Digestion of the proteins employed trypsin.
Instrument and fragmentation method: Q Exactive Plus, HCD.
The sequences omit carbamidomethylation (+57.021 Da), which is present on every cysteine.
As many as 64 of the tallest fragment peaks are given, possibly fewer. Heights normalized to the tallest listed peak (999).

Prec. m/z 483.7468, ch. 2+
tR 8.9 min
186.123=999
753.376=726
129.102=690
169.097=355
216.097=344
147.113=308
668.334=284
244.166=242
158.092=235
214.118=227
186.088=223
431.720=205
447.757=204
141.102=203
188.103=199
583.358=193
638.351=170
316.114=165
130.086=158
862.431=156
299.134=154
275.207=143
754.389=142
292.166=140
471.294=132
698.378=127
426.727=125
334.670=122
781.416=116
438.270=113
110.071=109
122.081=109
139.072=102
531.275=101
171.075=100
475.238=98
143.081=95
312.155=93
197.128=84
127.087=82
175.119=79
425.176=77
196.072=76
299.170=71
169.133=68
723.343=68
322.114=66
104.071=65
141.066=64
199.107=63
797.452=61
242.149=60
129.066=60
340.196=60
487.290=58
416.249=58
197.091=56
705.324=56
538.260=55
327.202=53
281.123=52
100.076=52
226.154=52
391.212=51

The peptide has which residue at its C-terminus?
Lysine (K)

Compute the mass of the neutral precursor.
First m/z − 1.00728, then × 2: 965.479 Da.

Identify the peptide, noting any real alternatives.
NVDAEYKK
Certainty: 0.99
Also possible: none close

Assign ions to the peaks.
186.123 is a(2), 753.376 is y(6), 129.102 is y(1)-H2O, 147.113 is y(1), 214.118 is b(2), 638.351 is y(5), 316.114 is int. DAE, 130.086 is y(1)-NH3, 275.207 is y(2), 426.727 is y(7)++, 438.270 is y(3), 475.238 is p-NH3++, 197.091 is b(2)-NH3